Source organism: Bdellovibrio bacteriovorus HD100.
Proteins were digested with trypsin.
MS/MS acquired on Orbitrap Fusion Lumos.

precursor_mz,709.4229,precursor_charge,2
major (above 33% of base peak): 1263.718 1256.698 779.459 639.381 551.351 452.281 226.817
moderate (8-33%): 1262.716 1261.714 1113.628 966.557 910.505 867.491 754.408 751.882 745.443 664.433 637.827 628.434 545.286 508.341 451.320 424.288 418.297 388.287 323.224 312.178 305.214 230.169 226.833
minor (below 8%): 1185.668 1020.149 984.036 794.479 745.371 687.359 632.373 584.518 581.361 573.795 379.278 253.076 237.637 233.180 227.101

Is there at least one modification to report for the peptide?
Yes, the peptide bears a TMTpro tag on the N-terminus and a TMTpro tag on K7.

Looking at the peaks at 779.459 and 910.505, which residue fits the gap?
Observed 131.046, residue mass 131.040, matched to methionine (M).

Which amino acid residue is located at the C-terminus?
Lysine, symbol K.

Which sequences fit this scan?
{"[+304.2071]-FVLDMGK[+304.2071]": "high"}

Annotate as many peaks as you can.
305.214: cleaved tag; 424.288: a1; 451.320: y1; 452.281: b1; 508.341: y2; 551.351: b2; 639.381: y3; 664.433: b3; 754.408: y4; 779.459: b4; 867.491: y5; 910.505: b5; 966.557: y6